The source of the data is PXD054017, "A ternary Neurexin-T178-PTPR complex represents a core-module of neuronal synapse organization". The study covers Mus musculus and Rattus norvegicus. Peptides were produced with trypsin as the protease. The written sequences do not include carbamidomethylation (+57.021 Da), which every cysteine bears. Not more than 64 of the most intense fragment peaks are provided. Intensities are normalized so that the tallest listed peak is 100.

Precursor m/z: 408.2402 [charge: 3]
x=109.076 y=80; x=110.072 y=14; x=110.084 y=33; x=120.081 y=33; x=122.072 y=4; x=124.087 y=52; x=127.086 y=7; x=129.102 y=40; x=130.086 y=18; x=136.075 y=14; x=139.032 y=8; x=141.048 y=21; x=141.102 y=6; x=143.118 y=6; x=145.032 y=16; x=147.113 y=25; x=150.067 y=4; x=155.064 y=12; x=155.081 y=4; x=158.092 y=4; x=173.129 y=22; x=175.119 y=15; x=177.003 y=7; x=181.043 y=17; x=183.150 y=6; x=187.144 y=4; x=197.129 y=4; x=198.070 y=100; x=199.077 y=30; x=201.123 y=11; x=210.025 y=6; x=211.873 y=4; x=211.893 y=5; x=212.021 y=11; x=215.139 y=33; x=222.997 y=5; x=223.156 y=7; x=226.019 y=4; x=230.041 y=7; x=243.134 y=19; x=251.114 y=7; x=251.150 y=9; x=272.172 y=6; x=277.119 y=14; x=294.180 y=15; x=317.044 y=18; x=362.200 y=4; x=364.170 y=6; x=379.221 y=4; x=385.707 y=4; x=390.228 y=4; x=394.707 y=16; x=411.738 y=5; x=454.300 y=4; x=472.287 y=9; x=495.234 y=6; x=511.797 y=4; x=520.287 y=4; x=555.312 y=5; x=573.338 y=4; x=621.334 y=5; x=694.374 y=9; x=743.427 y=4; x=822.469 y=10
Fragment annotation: y1 +K at 147.113; y2 +F at 294.180; y3++ +V at 197.129; y6 +DSV at 694.374; y7 +K at 822.469; y7++ at 411.738; y9++ +SL at 511.797; y10++ +S at 555.312; b2 +LS at 201.123; y1-H2O at 129.102; y1-NH3 at 130.086; a2 at 173.129; imm F at 120.081
Suggested sequence: LSSLKDSVVFK (almost certain, 99%)
Modifications: none | Chemical formula: C56H95N13O17 | Monoisotopic mass: 1221.6969 Da | Mass error: +1.5 ppm | Share of listed intensity explained: 22% | Bond coverage: 7 of 10 | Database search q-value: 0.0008 | Order not fixed by the main ion series: S3-L4, D6-V8